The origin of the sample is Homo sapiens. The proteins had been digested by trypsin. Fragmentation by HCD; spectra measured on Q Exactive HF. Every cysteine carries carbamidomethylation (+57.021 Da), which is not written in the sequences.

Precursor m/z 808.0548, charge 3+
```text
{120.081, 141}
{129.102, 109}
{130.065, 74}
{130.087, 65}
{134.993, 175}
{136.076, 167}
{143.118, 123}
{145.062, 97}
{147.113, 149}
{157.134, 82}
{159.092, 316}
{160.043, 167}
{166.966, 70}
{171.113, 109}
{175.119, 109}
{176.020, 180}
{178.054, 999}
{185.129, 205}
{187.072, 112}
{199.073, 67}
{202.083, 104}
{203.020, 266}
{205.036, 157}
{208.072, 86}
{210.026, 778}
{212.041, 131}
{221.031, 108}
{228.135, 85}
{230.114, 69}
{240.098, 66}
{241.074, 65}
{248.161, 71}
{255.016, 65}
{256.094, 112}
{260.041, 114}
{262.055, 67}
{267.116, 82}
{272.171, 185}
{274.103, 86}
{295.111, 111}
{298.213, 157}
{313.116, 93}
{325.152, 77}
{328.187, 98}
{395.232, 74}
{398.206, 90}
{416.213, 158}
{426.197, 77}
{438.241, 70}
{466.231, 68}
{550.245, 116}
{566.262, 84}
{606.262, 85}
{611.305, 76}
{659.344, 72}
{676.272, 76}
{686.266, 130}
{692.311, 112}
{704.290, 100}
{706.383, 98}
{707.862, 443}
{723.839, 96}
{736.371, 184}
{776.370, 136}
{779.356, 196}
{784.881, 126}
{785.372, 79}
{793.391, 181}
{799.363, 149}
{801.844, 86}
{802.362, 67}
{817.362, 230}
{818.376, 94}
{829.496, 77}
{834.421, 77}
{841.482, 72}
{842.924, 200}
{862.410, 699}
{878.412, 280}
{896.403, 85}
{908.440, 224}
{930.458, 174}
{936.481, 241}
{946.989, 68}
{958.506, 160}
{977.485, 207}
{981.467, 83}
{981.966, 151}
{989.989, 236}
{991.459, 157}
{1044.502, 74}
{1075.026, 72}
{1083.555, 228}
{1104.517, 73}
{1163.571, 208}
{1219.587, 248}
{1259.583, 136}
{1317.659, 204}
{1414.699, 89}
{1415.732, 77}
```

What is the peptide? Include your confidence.
GSEGLYMVNGPPHFTESTVFPR, probability 0.99

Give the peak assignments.
- 120.081: Imm-F
- 136.076: Imm-Y
- 145.062: b2
- 175.119: y1
- 256.094: b3-H2O
- 272.171: y2
- 274.103: b3
- 313.116: b4-H2O
- 426.197: b5-H2O
- 659.344: y11++
- 706.383: y6
- 707.862: y12++
- 736.371: y13++
- 784.881: y14-NH3++
- 785.372: b15-H2O++
- 793.391: y14++
- 834.421: y15-NH3++
- 842.924: y15++
- 908.440: y16++
- 936.481: y8
- 981.467: y17-NH3++
- 981.966: y17-NH3++ M+1
- 989.989: y17++
- 1075.026: y19++
- 1083.555: y9
- 1317.659: y11
- 1414.699: y12

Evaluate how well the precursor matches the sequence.
Using the theoretical m/z of 808.0547, one obtains an error of +0.1 ppm.

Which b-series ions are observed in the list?
b2 and b3.

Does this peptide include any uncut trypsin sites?
Missed cleavages: none.